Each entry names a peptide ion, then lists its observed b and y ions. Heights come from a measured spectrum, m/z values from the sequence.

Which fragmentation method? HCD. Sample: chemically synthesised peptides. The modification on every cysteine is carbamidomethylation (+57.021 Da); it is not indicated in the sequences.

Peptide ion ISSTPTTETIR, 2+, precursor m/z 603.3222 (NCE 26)
[175.119, 2] y_1
[201.123, 33] b_2
[288.155, 1] b_3
[389.203, 8] b_4
[389.251, 3] y_3
[409.224, 34] y_7++
[459.748, 7] y_8++
[503.264, 1] y_9++
[518.293, 2] y_4
[546.780, 3] y_10++
[619.341, 3] y_5
[720.389, 5] y_6
[817.441, 100] y_7
[918.489, 7] y_8
[1005.521, 24] y_9
[1092.553, 14] y_10

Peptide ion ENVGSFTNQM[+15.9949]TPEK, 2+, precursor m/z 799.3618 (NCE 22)
[147.113, 9] y_1
[244.093, 59] b_2
[276.155, 3] y_2
[343.161, 33] b_3
[373.208, 83] y_3
[400.183, 9] b_4
[474.256, 27] y_4
[482.724, 2] y_8++
[487.215, 12] b_5
[556.258, 7] y_9++
[599.774, 9] y_10++
[621.291, 20] y_5
[628.285, 25] y_11++
[634.283, 9] b_6
[677.819, 81] y_12++
[734.840, 6] y_13++
[735.331, 8] b_7
[749.350, 25] y_6
[849.374, 3] b_8
[863.393, 48] y_7
[964.440, 83] y_8
[977.432, 3] b_9
[1111.509, 59] y_9
[1124.468, 5] b_10
[1198.541, 38] y_10
[1225.515, 15] b_11
[1255.562, 100] y_11
[1354.631, 13] y_12
[1451.611, 4] b_13

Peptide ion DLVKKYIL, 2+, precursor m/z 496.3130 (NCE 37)
[132.102, 40] y_1
[229.118, 100] b_2
[245.186, 13] y_2
[328.187, 16] b_3
[332.723, 2] y_5++
[374.224, 7] b_6++
[382.257, 10] y_6++
[408.249, 17] y_3
[430.766, 2] b_7++
[438.799, 4] y_7++
[456.282, 2] b_4
[536.344, 23] y_4
[584.377, 17] b_5
[664.439, 29] y_5
[747.440, 33] b_6
[763.508, 10] y_6
[860.524, 4] b_7

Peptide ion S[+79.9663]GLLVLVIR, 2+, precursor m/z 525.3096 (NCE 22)
[175.119, 5] y_1
[225.027, 2] b_2
[288.203, 14] y_2
[338.111, 88] b_3
[356.758, 2] y_6++
[387.271, 16] y_3
[413.300, 1] y_7++
[451.195, 20] b_4
[500.355, 63] y_4
[550.264, 17] b_5
[599.424, 68] y_5
[663.348, 3] b_6
[712.508, 100] y_6
[762.416, 2] b_7
[825.592, 1] y_7

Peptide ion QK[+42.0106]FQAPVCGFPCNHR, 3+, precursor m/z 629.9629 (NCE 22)
[175.119, 2] y_1
[299.171, 14] b_2
[342.156, 18] y_5++
[371.698, 8] b_6++
[415.690, 3] y_6++
[421.232, 9] b_7++
[444.201, 5] y_7++
[446.240, 9] b_3
[524.216, 16] y_8++
[586.251, 4] y_4
[622.277, 81] y_10++
[645.336, 17] b_5
[657.795, 59] y_11++
[683.304, 48] y_5
[721.824, 45] y_12++
[795.359, 100] y_13++
[841.457, 9] b_7
[880.411, 3] y_14++
[887.394, 13] y_7
[1047.425, 9] y_8
[1058.509, 6] b_9

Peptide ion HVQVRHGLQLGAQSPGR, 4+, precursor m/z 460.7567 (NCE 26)
[165.100, 13] y_3++
[175.119, 4] y_1
[208.616, 6] y_4++
[232.140, 5] y_2
[237.135, 10] b_2
[272.646, 5] y_5++
[308.164, 2] y_6++
[329.193, 49] y_3
[352.533, 40] b_9+++
[379.214, 1] b_6++
[390.228, 9] b_10+++
[393.217, 2] y_8++
[407.725, 6] b_7++
[409.235, 29] b_11+++
[416.225, 64] y_4
[432.914, 8] b_12+++
[464.262, 33] b_4
[475.600, 5] b_13+++
[504.611, 6] b_14+++
[528.297, 100] b_9++
[544.284, 40] y_5
[584.839, 20] b_10++
[613.349, 82] b_11++
[615.321, 15] y_6
[620.363, 1] b_5
[648.868, 47] b_12++
[672.342, 27] y_7
[712.897, 13] b_13++
[757.422, 1] b_6
[785.426, 6] y_8

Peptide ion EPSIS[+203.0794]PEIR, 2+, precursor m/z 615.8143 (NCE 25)
[175.119, 9] y_1
[227.103, 6] b_2
[288.203, 23] y_2
[314.135, 4] b_3
[427.219, 5] b_4
[514.298, 100] y_4
[551.293, 9] y_8++
[804.410, 31] y_5
[917.494, 7] y_6
[1004.526, 19] y_7

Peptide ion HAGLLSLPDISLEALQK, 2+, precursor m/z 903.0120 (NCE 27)
[147.113, 4] y_1
[209.103, 49] b_2
[266.125, 9] b_3
[275.171, 15] y_2
[379.209, 38] b_4
[388.255, 10] y_3
[459.293, 10] y_4
[492.293, 39] b_5
[552.806, 7] b_11++
[579.325, 16] b_6
[673.869, 12] b_13++
[692.409, 51] b_7
[701.419, 6] y_6
[709.388, 11] b_14++
[788.451, 13] y_7
[901.535, 7] y_8
[904.489, 9] b_9
[1017.573, 10] b_10
[1104.605, 6] b_11
[1113.615, 100] y_10
[1217.689, 5] b_12
[1226.699, 25] y_11
[1313.731, 44] y_12
[1346.731, 10] b_13
[1417.769, 16] b_14
[1426.815, 26] y_13
[1530.853, 17] b_15
[1539.899, 4] y_14
[1596.921, 38] y_15
[1658.911, 6] b_16
[1667.958, 5] y_16